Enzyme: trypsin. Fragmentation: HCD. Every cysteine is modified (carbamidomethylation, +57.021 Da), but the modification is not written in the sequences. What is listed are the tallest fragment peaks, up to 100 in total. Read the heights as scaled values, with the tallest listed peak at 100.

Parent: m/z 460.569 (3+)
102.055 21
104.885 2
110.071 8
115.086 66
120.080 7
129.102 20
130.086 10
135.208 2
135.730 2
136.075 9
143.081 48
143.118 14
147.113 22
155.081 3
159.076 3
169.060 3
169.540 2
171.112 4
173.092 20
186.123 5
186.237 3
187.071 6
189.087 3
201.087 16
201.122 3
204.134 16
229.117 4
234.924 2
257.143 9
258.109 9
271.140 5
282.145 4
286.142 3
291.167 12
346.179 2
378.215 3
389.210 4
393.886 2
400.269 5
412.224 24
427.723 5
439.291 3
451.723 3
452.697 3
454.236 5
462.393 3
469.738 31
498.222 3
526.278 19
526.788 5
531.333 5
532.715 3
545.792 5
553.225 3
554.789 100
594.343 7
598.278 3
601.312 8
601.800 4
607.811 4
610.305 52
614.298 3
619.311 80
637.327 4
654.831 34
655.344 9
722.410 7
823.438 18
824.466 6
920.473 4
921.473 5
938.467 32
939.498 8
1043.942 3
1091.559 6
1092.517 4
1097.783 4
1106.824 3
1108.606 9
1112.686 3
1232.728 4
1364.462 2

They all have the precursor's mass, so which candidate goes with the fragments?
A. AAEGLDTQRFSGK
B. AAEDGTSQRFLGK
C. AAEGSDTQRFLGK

Option: A; peptide: AAEGLDTQRFSGK. Series b and y, matched ions: 12 for A, 6 for B and 7 for C.

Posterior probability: 99%
Explained peaks: 147.11: y(1) | 204.13: y(2) | 291.17: y(3) | 823.44: y(7) | 412.22: y(7)++ | 938.47: y(8) | 469.74: y(8)++ | 526.28: y(9)++ | 554.79: y(10)++ | 619.31: y(11)++ | 654.83: y(12)++ | 143.08: b(2) | 129.10: y(1)-H2O | 130.09: y(1)-NH3 | 186.12: y(2)-H2O | 610.31: y(11)-H2O++ | 115.09: a(2) | 143.12: internal GL-CO | 159.08: internal EG-CO | 169.06: internal EG-H2O | 171.11: internal GL | 173.09: internal AE-CO | 187.07: internal EG | 201.09: internal AE | 201.12: internal LD-CO | 229.12: internal LD | 258.11: internal AEG | 286.14: internal GLD | 102.06: E immonium | 120.08: F immonium